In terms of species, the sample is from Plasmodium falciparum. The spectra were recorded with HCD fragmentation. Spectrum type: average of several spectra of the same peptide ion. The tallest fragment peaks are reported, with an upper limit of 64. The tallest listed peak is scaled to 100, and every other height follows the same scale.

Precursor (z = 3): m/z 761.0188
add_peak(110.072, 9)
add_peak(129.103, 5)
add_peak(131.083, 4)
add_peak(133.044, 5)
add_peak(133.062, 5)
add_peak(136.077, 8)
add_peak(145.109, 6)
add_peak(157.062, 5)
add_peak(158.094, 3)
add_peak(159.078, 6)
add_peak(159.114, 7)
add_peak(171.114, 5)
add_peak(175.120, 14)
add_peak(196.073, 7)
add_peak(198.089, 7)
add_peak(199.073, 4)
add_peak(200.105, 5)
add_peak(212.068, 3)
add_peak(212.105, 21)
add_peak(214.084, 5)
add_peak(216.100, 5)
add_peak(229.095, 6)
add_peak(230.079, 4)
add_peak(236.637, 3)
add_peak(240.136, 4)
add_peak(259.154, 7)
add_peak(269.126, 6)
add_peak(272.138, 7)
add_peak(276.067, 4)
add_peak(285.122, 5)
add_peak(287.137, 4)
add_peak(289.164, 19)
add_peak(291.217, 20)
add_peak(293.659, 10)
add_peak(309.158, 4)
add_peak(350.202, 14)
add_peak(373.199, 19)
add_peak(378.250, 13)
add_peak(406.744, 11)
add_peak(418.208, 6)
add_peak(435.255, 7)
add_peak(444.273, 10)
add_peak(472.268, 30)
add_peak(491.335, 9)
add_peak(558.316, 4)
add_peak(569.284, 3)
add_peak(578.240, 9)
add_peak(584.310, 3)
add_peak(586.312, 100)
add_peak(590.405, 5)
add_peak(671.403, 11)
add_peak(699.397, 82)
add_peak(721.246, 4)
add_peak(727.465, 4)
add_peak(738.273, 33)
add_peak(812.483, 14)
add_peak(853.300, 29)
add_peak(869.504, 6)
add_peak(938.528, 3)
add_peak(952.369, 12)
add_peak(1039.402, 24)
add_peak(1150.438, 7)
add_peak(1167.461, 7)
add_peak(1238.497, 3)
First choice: [iTRAQ4plex]-NNVNILGSSAQSVDC[Carbamidomethyl]C[Carbamidomethyl]ENR - 0.99
Formula: C86[13C]3H149N30[15N]O35S2
Intensity explained: 72%
Peaks accounted for:
175.120 → y(1)
289.164 → y(2)
418.208 → y(3)
578.240 → y(4)
738.273 → y(5)
853.300 → y(6)
952.369 → y(7)
1039.402 → y(8)
1167.461 → y(9)
1238.497 → y(10)
259.154 → b(1)
373.199 → b(2)
472.268 → b(3)
586.312 → b(4)
699.397 → b(5)
812.483 → b(6)
869.504 → b(7)
158.094 → y(1)-NH3
272.138 → y(2)-NH3
721.246 → y(5)-NH3
1150.438 → y(9)-NH3
569.284 → b(4)-NH3
938.528 → b(8)-H2O
444.273 → a(3)
558.316 → a(4)
671.403 → a(5)
131.083 → int SA-CO
159.078 → int SA
171.114 → int LG
198.089 → int QS-H2O
200.105 → int AQ
216.100 → int QS
269.126 → int SAQ-H2O
276.067 → int DC[Carbamidomethyl]
287.137 → int SAQ
133.044 → immonium C(cam)
145.109 → cleaved tag